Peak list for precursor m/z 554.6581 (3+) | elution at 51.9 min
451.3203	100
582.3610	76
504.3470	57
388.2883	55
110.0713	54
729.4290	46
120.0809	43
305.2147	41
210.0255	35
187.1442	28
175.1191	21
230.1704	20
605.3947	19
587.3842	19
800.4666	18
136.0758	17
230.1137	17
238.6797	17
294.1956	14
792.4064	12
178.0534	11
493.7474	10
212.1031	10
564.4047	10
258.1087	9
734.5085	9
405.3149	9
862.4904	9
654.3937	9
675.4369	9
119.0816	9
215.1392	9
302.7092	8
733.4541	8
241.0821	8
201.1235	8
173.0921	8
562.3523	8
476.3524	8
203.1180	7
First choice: K[TMTpro]ATQEAFMK[TMTpro]
Reliability: 95%
Chemical formula: C62[13C]14H126N14[15N]4O20S
Theoretical neutral mass: 1660.9468 Da
Share of listed intensity explained: 58%
Bond coverage: 7 of 8
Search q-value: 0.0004
Protein: Fructose-bisphosphate aldolase B (Aldob, Q91Y97)
Marked peaks:
451.3203	100 <y(1)>
582.3610	76 <y(2)>
504.3470	57 <b(2)>
388.2883	55 <?>
110.0713	54 <?>
729.4290	46 <y(3)>
120.0809	43 <F immonium>
305.2147	41 <intact tag>
210.0255	35 <?>
187.1442	28 <?>
175.1191	21 <?>
230.1704	20 <?>
605.3947	19 <b(3)>
587.3842	19 <b(3)-18>
800.4666	18 <y(4)>
136.0758	17 <?>
230.1137	17 <TQ internal>
238.6797	17 <?>
294.1956	14 <b(3)-18^2+>
792.4064	12 <?>
178.0534	11 <?>
493.7474	10 <?>
212.1031	10 <TQ-18 internal>
564.4047	10 <?>
258.1087	9 <QE internal>
734.5085	9 <?>
405.3149	9 <a(1)>
862.4904	9 <b(5)>
654.3937	9 <?>
675.4369	9 <?>
119.0816	9 <?>
215.1392	9 <?>
302.7092	8 <?>
733.4541	8 <b(4)>
241.0821	8 <?>
201.1235	8 <?>
173.0921	8 <AT internal>
562.3523	8 <?>
476.3524	8 <a(2)>
203.1180	7 <?>

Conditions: The study covers Acyrthosiphon pisum and Mus musculus. Carbonate membrane enrichment, NEM blocking of free cysteines, Lys-C/trypsin digestion, TMTpro labelling, SDC acid precipitation, DTT de-palmitoylation and iodoacetamide alkylation, high-pH RP fractionation into 20 fractions; nanoLC C18, Orbitrap Exploris 480, HCD. Recorded for this sample: material: tissue membrane protein fraction (pooled TMT mix of six tissues); tmt channels: kidney, heart, brain, liver, brown adipose tissue, white adipose tissue (2 replicates each), tissue mixture; extract: SDC-ACE enriched de-palmitoylated peptides; method: TMTpro labelling, high pH RP fractionation, Orbitrap Exploris 480, HCD; fraction: high pH fraction 05. Digest: trypsin. The experiment used HCD for fragmentation.